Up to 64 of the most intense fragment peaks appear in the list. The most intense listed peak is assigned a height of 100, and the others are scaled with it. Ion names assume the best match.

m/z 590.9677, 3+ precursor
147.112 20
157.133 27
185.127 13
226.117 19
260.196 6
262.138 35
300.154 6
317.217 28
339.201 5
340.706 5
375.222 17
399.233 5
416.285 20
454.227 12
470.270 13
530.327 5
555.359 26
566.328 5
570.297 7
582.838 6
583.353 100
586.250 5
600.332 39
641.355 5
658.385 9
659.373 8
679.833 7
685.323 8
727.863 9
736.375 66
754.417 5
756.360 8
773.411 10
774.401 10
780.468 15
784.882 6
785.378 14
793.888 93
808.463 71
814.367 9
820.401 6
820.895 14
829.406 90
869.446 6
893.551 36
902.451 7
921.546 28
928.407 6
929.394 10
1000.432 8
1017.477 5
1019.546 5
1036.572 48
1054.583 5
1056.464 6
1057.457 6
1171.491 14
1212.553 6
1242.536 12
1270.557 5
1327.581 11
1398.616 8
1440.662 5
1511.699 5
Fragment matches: y1 147.112; y2 260.196; y3 317.217; y4 416.285; y5 530.327; y6 658.385; y7 773.411; y8 902.451; y9 1017.477; y12^2+ 679.833; y13^2+ 736.375; y14^2+ 793.888; y15^2+ 829.406; b2 185.127; b3 300.154; b7 754.417; b8 869.446; b14 1511.699; b14^2+ 756.360; y6-NH3 641.355; y13-NH3^2+ 727.863; y14-H2O^2+ 784.882; y14-NH3^2+ 785.378; y15-H2O^2+ 820.401; y15-NH3^2+ 820.895; a2 157.133
First choice: LADLRGQN[Deamidated]EDQNVGIK (confidence 98%)
Cleavages seen: 13 of 15
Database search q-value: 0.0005
Observed mass: 1769.881 Da
Order not shown by the fragments: R5-Q7

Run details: The digest was prepared with trypsin. Instrument: Orbitrap Fusion Lumos (fragmentation by HCD).